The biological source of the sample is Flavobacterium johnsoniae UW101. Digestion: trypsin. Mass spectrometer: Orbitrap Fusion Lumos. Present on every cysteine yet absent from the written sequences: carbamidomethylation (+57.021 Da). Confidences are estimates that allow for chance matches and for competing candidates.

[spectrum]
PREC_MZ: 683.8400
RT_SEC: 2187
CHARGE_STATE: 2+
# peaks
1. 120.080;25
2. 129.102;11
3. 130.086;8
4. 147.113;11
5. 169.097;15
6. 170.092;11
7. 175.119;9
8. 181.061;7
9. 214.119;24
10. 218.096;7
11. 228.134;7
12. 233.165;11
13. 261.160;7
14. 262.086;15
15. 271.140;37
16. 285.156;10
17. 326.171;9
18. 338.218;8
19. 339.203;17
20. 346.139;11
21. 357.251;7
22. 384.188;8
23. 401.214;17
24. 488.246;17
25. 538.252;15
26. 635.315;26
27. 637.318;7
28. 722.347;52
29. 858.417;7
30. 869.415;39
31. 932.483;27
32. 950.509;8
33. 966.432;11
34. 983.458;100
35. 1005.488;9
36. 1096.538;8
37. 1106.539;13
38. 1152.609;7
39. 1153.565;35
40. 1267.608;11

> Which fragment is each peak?
immonium F at 120.080, y1 at 175.119, b2 at 214.119, internal IN at 228.134, b3 at 271.140, internal NGI at 285.156, y3-NH3 at 384.188, y3 at 401.214, y4 at 488.246, y5 at 635.315, y6 at 722.347, y7 at 869.415, y8-NH3 at 966.432, y8 at 983.458, y9 at 1096.538, y10 at 1153.565, y11 at 1267.608

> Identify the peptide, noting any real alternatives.
1. VNGINFSFSPER (secure)

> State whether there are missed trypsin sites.
There are none.